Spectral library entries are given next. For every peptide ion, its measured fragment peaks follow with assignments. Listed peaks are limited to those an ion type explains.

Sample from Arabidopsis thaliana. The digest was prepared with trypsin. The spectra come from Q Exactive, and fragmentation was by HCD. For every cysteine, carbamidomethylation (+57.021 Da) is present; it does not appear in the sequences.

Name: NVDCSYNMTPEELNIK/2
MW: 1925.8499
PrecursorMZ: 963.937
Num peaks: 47
129.103 5 y1-H2O
130.087 5 y1-NH3
133.044 5 immonium C(cam)
136.076 10 immonium Y
147.113 12 y1
186.124 71 a2
197.093 7 b2-NH3
200.140 6 int LN-CO
205.099 3 int MT-CO
214.119 43 b2
227.104 6 int PE
228.135 8 int LN
233.096 4 int MT
246.094 3 int NM
248.071 8 int CS
260.197 8 y2
276.065 13 int DC
278.115 4 int YN
311.134 4 b3-H2O
312.120 6 b3-NH3
329.147 23 b3
347.137 6 int NMT
356.146 20 int PEE
365.146 4 int SYN
374.241 23 y3
375.133 3 int VDC
457.192 5 int TPEE
469.231 13 int PEEL
470.258 3 int ELNI
487.324 21 y4
489.175 5 b4
576.204 3 b5
583.274 22 int PEELN
598.361 4 y5-H2O
616.369 19 y5
696.359 17 int PEELNI
739.270 4 b6
745.420 4 y6
825.437 8 y7-NH3
836.288 4 b7-NH3
842.465 100 y7
943.512 40 y8
984.361 4 b8
1074.552 14 y9
1171.575 3 y10-NH3
1188.599 12 y10
1351.656 5 y11
Posterior probability: 0.99